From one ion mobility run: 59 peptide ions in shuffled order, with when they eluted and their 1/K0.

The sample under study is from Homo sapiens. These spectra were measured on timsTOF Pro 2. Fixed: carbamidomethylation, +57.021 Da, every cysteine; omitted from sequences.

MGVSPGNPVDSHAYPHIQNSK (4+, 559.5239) RT 50.3 min; 1/K0 = 0.909
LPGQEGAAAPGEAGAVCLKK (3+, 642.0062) RT 48.7 min; 1/K0 = 0.954
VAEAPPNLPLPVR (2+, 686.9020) RT 71.2 min; 1/K0 = 0.989
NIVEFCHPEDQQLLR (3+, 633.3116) RT 64.4 min; 1/K0 = 0.904
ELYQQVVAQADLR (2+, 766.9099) RT 68.1 min; 1/K0 = 1.052
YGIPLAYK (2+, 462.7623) RT 60.2 min; 1/K0 = 0.842
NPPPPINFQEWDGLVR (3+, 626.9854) RT 88.7 min; 1/K0 = 0.874
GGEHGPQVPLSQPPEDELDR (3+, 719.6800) RT 58.0 min; 1/K0 = 0.905
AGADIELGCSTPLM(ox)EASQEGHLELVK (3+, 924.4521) RT 77.2 min; 1/K0 = 1.125
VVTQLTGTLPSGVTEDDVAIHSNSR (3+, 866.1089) RT 68.4 min; 1/K0 = 1.078
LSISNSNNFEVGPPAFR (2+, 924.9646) RT 76.2 min; 1/K0 = 1.134
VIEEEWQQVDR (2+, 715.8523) RT 56.6 min; 1/K0 = 0.977
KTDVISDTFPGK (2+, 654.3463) RT 47.6 min; 1/K0 = 0.969
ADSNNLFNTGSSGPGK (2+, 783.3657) RT 48.0 min; 1/K0 = 1.046
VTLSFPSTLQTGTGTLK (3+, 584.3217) RT 77.8 min; 1/K0 = 0.882
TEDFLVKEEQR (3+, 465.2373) RT 44.1 min; 1/K0 = 0.792
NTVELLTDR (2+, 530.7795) RT 53.8 min; 1/K0 = 0.903
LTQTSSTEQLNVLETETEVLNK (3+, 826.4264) RT 81.3 min; 1/K0 = 1.024
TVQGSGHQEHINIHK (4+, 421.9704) RT 14.2 min; 1/K0 = 0.755
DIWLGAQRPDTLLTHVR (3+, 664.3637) RT 74.8 min; 1/K0 = 0.960
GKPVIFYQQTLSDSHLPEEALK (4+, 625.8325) RT 70.7 min; 1/K0 = 0.961
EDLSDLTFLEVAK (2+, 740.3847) RT 88.5 min; 1/K0 = 1.019
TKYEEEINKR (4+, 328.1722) RT 24.4 min; 1/K0 = 0.687
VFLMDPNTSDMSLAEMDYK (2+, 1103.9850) RT 88.3 min; 1/K0 = 1.246
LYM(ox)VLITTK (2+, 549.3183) RT 60.6 min; 1/K0 = 0.922
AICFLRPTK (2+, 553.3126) RT 48.1 min; 1/K0 = 0.919
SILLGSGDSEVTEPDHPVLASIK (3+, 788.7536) RT 74.6 min; 1/K0 = 1.020
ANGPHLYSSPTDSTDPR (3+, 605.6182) RT 40.3 min; 1/K0 = 0.891
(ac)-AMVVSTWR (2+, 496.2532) RT 77.5 min; 1/K0 = 0.855
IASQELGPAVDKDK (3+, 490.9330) RT 37.4 min; 1/K0 = 0.825
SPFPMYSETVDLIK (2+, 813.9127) RT 85.9 min; 1/K0 = 1.105
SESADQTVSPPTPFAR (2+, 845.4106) RT 58.5 min; 1/K0 = 1.042
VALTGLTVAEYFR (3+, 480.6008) RT 86.5 min; 1/K0 = 0.847
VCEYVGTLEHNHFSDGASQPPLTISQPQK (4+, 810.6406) RT 66.2 min; 1/K0 = 1.059
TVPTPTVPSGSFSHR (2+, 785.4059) RT 52.4 min; 1/K0 = 1.061
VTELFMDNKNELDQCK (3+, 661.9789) RT 58.4 min; 1/K0 = 0.951
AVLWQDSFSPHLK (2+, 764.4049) RT 69.4 min; 1/K0 = 1.099
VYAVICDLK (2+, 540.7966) RT 61.2 min; 1/K0 = 0.899
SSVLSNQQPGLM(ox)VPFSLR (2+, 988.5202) RT 82.5 min; 1/K0 = 1.175
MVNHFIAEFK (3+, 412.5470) RT 57.0 min; 1/K0 = 0.809
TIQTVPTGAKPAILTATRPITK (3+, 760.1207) RT 59.5 min; 1/K0 = 1.054
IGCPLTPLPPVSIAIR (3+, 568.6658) RT 88.4 min; 1/K0 = 0.914
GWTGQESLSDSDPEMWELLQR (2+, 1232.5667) RT 90.8 min; 1/K0 = 1.305
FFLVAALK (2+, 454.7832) RT 79.4 min; 1/K0 = 0.830
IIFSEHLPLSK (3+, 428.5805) RT 64.6 min; 1/K0 = 0.796
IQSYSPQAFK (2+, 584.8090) RT 47.6 min; 1/K0 = 0.924
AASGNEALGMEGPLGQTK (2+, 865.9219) RT 58.1 min; 1/K0 = 1.085
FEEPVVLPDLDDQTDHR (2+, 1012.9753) RT 75.0 min; 1/K0 = 1.207
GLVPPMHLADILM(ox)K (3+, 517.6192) RT 82.6 min; 1/K0 = 0.812
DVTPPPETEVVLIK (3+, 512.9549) RT 74.2 min; 1/K0 = 0.854
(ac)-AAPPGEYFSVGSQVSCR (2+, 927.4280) RT 75.5 min; 1/K0 = 1.212
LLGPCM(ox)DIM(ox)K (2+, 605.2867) RT 48.4 min; 1/K0 = 0.942
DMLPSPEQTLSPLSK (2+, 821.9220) RT 77.7 min; 1/K0 = 1.079
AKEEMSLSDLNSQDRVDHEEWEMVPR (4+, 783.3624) RT 67.7 min; 1/K0 = 1.016
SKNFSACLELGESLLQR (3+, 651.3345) RT 77.1 min; 1/K0 = 0.947
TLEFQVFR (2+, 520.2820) RT 70.9 min; 1/K0 = 0.880
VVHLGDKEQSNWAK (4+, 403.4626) RT 35.3 min; 1/K0 = 0.781
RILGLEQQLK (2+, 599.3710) RT 50.3 min; 1/K0 = 0.977
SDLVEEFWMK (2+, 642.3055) RT 83.9 min; 1/K0 = 0.943